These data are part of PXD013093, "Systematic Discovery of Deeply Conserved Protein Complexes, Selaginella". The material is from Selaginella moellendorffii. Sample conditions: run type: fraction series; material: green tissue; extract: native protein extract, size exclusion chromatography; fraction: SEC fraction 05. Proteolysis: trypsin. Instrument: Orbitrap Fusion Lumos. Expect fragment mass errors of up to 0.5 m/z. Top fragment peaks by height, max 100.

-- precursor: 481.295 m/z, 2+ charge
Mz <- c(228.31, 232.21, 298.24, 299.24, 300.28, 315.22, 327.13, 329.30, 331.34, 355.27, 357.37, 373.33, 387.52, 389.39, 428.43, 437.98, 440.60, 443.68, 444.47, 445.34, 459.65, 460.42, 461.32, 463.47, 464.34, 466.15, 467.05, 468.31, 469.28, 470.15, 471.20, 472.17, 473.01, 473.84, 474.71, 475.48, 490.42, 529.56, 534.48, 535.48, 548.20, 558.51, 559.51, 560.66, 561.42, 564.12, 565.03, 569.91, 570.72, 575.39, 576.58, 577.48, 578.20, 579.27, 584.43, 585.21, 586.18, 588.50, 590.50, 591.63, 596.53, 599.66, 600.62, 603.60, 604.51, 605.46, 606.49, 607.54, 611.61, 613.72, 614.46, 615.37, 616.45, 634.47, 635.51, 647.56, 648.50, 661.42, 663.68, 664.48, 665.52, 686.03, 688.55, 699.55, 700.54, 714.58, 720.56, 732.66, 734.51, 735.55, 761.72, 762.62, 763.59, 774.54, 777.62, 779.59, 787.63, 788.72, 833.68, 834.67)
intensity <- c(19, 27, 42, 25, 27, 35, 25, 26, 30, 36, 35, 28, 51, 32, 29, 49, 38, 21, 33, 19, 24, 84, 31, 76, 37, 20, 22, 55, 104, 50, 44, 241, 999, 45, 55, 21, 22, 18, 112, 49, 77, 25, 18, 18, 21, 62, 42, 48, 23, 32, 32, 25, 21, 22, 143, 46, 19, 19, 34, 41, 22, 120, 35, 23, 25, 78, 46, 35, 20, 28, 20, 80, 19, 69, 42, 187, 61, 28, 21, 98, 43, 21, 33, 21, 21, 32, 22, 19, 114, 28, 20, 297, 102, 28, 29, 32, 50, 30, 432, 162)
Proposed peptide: KADLFLVR - 99%
Chemical formula: C45H76N12O11
Calculated mass: 960.5757 Da
Bonds covered: 7 of 7
Measured neutral mass: 960.575 Da
Residues whose order the peaks leave open: none
Annotated peaks: 298.24: b3-NH3, 315.22: b3, 428.43: b4, 534.48: y4, 535.48: y4 M+1, 575.39: b5, 647.56: y5, 648.50: y5 M+1, 688.55: b6, 762.62: y6, 763.59: y6 M+1, 787.63: b7, 788.72: b7 M+1, 833.68: y7, 834.67: y7 M+1